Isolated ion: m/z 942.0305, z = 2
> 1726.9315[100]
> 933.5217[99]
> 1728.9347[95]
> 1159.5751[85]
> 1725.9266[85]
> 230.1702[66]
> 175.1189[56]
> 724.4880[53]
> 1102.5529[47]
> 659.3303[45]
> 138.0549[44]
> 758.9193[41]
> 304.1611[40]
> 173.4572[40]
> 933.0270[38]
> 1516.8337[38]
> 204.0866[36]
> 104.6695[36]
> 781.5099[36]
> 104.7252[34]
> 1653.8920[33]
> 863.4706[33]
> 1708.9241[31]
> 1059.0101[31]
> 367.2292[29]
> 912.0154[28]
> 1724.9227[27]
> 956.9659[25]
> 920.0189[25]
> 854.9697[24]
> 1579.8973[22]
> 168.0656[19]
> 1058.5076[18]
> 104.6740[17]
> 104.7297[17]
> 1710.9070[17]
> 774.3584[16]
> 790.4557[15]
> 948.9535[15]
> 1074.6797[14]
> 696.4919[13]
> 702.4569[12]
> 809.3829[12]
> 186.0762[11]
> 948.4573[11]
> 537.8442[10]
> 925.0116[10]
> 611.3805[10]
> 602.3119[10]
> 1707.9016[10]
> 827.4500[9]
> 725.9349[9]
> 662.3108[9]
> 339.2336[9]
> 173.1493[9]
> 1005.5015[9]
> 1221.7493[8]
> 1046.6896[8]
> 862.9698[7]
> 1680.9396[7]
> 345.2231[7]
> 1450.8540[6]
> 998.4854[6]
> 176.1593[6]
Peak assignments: 175.1189 y1 +R, 304.1611 y2 +E, 662.3108 y5 +TQE, 809.3829 y6 +F, 1005.5015 y8 +PV, 1102.5529 y9 +P, 1159.5751 y10 +G, 1516.8337 y11 +K[+229.1629], 758.9193 y11^2, 367.2292 b1 +[+229.1629]-H, 724.4880 b2 +K[+229.1629], 781.5099 b3 +G, 1074.6797 b6 +PPV, 537.8442 b6^2, 1221.7493 b7 +F, 611.3805 b7^2, 1450.8540 b9 +TQ, 725.9349 b9^2, 1579.8973 b10 +E, 790.4557 b10^2, 854.9697 b11^2 +E, 339.2336 a1, 696.4919 a2, 1046.6896 a6, 933.0270 p-H2O^2, 933.5217 p-NH3^2, 230.1702 tag ion
Peptide matches:
  [+229.1629]-HK[+229.1629]GPPVFTQEER (99%)
Formula: C79[13C]8H137N21[15N]2O23 | Calculated mass: 1882.0467 Da | Error: -0.1 ppm | Intensity explained: 45% | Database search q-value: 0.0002 | Organism: Homo sapiens

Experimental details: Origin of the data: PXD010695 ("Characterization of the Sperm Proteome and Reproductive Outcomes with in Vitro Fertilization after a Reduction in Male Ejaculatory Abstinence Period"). Taxonomy: Homo sapiens. Conditions of this sample: material: sperm from semen; clinical group: normal. The digest was prepared with trypsin. Measured on Orbitrap Fusion (HCD).